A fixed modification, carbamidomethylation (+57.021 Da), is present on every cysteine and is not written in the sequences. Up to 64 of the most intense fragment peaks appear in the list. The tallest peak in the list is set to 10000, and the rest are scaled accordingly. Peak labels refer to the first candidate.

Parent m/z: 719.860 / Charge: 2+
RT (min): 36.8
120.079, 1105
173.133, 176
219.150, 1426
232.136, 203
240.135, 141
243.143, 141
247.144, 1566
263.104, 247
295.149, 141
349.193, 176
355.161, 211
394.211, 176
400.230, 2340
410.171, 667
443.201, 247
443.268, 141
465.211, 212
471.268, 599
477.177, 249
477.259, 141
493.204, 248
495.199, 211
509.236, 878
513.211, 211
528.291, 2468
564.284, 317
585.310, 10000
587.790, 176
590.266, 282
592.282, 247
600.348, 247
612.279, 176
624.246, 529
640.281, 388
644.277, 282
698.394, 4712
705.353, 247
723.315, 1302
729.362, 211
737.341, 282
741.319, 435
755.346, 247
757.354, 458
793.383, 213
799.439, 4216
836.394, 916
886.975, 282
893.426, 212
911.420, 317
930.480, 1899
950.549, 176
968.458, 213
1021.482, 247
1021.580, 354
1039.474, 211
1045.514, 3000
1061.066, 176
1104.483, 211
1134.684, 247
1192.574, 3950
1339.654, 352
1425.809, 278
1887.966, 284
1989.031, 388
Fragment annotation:
ion	m/z
y2 +GR	232.136
y4 +PA	400.230
y5 +A	471.268
y6 +G	528.291
y7 +G	585.310
y8 +I	698.394
y9 +T	799.439
y10 +M	930.480
y11 +D	1045.514
y12 +F	1192.574
y13 +F	1339.654
b2 +VF	247.144
b3 +F	394.211
b4 +D	509.236
b5 +M	640.281
b6 +T	741.319
b8 +IG	911.420
b9 +G	968.458
b10 +A	1039.474
y12-H2O(2+)	587.790
b6-H2O	723.315
b7-H2O	836.394
b8-H2O	893.426
b10-H2O	1021.482
a2	219.150
internal-APA	240.135
internal-FD	263.104
internal-FFD	410.171
imm. F	120.079
Leading candidate: VFFDMTIGGAPAGR
Estimated confidence: very strong, 99%
Alternatives: -
Chemical formula: C65H99N17O18S | Matched intensity: 84% | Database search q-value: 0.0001 | Species: Actinidia chinensis | Observed mass: 1437.705 Da | Residues the ladder does not order: P11-A12, G13-R14

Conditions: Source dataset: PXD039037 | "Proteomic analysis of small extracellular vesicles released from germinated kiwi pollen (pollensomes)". Sample species: Actinidia chinensis. The sample: material: extracellular vesicles from pollen; treatment: germinated pollen; medium: germination medium (10% sucrose, boric acid, calcium nitrate). Protein cleavage by trypsin. Mass spectrometer used: TripleTOF 6600.